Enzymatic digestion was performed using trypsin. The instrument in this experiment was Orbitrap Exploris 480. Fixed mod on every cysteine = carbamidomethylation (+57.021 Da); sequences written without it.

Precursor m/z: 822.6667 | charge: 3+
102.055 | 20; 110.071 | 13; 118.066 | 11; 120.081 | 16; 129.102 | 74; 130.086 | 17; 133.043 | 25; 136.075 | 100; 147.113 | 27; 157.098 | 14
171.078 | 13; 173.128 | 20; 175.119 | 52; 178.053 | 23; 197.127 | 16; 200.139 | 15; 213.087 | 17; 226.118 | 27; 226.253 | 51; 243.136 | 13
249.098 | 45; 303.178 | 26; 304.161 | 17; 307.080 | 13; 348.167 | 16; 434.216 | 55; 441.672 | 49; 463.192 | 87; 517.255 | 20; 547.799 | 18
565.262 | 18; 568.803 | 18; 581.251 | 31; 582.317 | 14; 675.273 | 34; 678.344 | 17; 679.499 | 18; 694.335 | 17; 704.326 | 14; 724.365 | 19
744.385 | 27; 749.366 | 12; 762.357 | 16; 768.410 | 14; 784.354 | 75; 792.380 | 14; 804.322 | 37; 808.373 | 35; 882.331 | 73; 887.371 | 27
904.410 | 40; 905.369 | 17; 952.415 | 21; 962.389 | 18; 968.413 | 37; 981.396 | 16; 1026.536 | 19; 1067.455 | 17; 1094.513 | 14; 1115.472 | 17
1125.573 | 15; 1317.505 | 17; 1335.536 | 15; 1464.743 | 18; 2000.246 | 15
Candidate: [Gln->pyro-Glu]-QHVDPDETGGNDSYCNLM[Oxidation]MQR
Assignment confidence: 95%
Modified residues: cyclisation to pyroglutamate on the N-terminus and oxidation on M18 | Molecular formula: C98H148N30O39S3 | Calculated mass: 2464.9682 Da | Explained intensity: 44% | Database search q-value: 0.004 | Precursor neutral mass: 2464.978 Da
Peak assignments: y1 = 175.119 | y2 = 303.178 | y3 = 434.216 | y4 = 581.251 | y5 = 694.335 | y6 = 808.373 | y7 = 968.413 | b2 = 249.098 | b3 = 348.167 | b4 = 463.192 | b6 = 675.273 | b7 = 804.322 | b8 = 905.369 | b9 = 962.389 | y4-CH4SO = 517.255 | y6-CH4SO = 744.385 | y7-CH4SO = 904.410 | b13-H2O = 1317.505 | imm(E) = 102.055 | imm(H) = 110.071 | imm(C(cam)) = 133.043 | imm(Y) = 136.075